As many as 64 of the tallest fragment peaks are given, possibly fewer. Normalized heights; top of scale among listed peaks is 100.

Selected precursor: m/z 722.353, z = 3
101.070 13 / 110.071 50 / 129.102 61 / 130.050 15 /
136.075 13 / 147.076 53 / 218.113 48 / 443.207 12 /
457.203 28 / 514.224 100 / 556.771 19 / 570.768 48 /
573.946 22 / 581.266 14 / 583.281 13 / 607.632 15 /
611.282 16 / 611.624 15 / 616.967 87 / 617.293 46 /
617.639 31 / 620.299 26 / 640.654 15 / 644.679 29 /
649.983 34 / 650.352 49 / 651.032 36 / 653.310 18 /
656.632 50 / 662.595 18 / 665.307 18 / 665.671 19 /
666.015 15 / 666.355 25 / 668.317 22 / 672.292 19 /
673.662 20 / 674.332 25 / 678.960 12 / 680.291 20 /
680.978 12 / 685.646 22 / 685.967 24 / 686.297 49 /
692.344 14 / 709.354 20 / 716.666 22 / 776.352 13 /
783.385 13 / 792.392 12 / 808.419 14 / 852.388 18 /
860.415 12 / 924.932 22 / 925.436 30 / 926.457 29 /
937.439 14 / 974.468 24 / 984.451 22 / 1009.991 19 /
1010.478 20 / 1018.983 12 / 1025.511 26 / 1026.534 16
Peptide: KQESSESHNIVITEHEVAQ, 99%
Modified residues: none
Backbone bonds with an ion: 10 of 18
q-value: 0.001
Organism: Homo sapiens
Neutral mass: 2164.037 Da
Specificity: one end was not made by the enzyme
Residues whose order the peaks leave open: Q2-H8, I12-E14
Annotation: 101.070 immonium Q | 110.071 immonium H | 130.050 y1-NH3 | 147.076 y1 | 218.113 y2 | 457.203 b8 2+ | 514.224 b9 2+ | 570.768 b10 2+ | 583.281 y5 | 620.299 b11 2+ | 716.666 p-NH3 3+ | 783.385 b14-NH3 2+ | 860.415 b15 2+ | 924.932 b16 2+ | 925.436 b16 2+ isotope | 926.457 y8 | 974.468 b17 2+ | 1009.991 b18 2+ | 1018.983 y18 2+ | 1025.511 y9

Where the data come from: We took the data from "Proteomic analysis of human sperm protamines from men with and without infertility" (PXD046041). The sample is from Homo sapiens. The study assesses protamine isoforms and post-translational modifications in human sperm to find how they differ in infertile men with reduced sperm motility or low sperm count. Sperm from fertile normozoospermic men, infertile asthenozoospermic men and infertile oligoasthenoteratozoospermic men were analysed by top-down and bottom-up LC-MS. These bottom-up runs digest gel-isolated protamine bands with trypsin, chymotrypsin or elastase. Hypotonic sperm lysis, reduction/alkylation, HCl acid extraction and TCA precipitation of protamines; SDS-PAGE protamine 1/2 bands digested with trypsin, chymotrypsin or elastase; nanoLC C18 30 min gradient, Orbitrap Fusion Lumos data-dependent MS/MS. Digestion enzyme: chymotrypsin. Run on Orbitrap Fusion Lumos.